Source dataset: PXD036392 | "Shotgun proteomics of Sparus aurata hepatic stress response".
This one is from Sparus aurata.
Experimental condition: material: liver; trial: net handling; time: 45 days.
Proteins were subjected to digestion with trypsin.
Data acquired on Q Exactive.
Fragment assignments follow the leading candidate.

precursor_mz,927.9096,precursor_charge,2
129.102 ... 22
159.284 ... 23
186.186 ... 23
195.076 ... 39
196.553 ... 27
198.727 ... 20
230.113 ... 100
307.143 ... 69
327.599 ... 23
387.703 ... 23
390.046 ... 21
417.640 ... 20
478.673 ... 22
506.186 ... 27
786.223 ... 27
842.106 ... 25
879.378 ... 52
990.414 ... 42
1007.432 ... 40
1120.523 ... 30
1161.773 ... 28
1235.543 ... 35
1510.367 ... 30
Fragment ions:
* 129.102 = y1-H2O
* 230.113 = b2
* 307.143 = y2
* 506.186 = int. FDQD
* 879.378 = y7
* 990.414 = y8-NH3
* 1007.432 = y8
* 1120.523 = y9
* 1235.543 = y10
Best match: TQFDQDLQNC[Carbamidomethyl]NALC[Carbamidomethyl]K (probable, 90%)
Formula: C75H119N23O28S2; Precursor mass error: +0.5 ppm; Share of listed intensity explained: 54%; Cleavages seen: 6 of 14; From protein: Tetraspanin 31 (TSPAN31, A0A671V221); Position in protein: 140-154; Neutral mass: 1853.805 Da; Residues the ladder does not order: T1-Q2, F3-Q5, N9-L13, C14-K15